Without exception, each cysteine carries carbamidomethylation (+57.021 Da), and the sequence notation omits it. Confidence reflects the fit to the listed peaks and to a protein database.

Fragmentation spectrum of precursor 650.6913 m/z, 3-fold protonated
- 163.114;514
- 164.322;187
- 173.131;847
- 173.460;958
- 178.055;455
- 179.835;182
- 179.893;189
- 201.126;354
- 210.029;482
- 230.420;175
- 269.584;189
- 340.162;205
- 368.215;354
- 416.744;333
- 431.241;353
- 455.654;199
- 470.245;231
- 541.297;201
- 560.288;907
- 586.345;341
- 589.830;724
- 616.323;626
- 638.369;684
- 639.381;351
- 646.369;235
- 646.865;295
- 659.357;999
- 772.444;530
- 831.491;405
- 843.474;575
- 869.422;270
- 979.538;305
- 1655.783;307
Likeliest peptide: LARPAEPPFQALVEAAGGR (0.99)
Theoretical neutral mass: 1949.0483 Da
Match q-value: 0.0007
Organism: Homo sapiens
Precursor neutral mass: 1949.052 Da
Interpreted peaks:
368.215: b7++
416.744: b8++
431.241: y5
470.245: int. PPFQ
560.288: y6
589.830: b11++
638.369: b6
646.369: b12++
646.865: b12++ M+1
659.357: y7
772.444: y8
843.474: y9
979.538: b9

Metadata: Species of origin: Homo sapiens. enzyme=trypsin. MS2 fragmentation method: HCD.